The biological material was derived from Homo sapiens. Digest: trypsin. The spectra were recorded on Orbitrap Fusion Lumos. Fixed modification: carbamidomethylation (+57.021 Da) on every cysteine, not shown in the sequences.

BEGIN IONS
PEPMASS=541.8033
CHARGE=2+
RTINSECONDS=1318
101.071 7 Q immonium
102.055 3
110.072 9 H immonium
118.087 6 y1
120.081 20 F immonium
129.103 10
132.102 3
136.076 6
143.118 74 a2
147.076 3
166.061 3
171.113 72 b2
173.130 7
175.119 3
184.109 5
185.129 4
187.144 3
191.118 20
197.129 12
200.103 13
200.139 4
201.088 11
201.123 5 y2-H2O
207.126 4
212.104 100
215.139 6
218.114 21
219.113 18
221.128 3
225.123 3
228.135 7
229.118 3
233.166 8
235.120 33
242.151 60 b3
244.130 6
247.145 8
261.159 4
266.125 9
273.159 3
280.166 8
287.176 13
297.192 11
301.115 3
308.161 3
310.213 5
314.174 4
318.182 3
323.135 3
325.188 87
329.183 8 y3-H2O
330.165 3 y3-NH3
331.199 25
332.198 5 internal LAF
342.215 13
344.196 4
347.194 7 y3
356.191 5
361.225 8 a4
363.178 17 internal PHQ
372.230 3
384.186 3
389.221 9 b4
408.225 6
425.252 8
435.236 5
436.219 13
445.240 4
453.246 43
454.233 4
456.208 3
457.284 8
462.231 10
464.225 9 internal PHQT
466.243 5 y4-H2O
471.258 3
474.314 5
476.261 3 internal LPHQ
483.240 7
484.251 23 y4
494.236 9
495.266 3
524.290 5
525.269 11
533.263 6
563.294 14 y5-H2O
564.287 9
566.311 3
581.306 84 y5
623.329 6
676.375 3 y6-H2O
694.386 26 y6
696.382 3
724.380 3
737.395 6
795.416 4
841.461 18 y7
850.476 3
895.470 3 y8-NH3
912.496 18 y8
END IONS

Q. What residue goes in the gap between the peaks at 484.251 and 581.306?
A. Difference 97.055, in line with proline (P) (residue mass 97.053).

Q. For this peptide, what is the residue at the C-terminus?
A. Residue: valine (V).

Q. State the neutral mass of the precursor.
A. Using (m/z − 1.00728) × 2, the mass is 1081.592 Da.

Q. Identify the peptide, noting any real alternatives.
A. GLAFLPHQTV
Conf.: 99%
Other contenders: nothing close

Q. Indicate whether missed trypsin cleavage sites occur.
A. No.